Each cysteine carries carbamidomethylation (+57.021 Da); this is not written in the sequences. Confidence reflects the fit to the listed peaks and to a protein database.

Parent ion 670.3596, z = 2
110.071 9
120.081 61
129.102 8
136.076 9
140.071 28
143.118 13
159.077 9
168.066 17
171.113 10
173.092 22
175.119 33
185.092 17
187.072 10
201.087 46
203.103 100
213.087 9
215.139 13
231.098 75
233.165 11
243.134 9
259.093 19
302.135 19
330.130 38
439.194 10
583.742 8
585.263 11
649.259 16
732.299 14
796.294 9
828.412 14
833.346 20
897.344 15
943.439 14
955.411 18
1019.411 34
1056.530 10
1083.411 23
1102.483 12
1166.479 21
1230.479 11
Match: GILLDHQTWTR
ID confidence: probable
Molecular formula: C60H94N18O17 | Monoisotopic mass: 1338.7044 Da | Error: +0.2 ppm | Intensity explained: 12% | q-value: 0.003 | Source protein: Laminin subunit alpha-3 (LAMA3, Q16787) | Location: 2804-2814 | Protein's organism: Homo sapiens | Specificity: one end was not made by the enzyme | Order not shown by the fragments: G1-I2, H6-T10
Peaks accounted for:
- 175.119: y1 +R
- 828.412: y6
- 943.439: y7 +D
- 1056.530: y8 +L
- 171.113: b2 +GI
- 143.118: a2
- 110.071: H immonium

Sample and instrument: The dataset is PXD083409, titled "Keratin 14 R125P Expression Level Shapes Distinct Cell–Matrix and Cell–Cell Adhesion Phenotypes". organism=Homo sapiens. The sample: material: integrin adhesion complexes from keratinocytes; time: 72 h culture; extract: DTBP-crosslinked integrin adhesion complex isolation, in-gel trypsin digestion. Peptides were generated by digestion with trypsin. Measured on Q Exactive HF.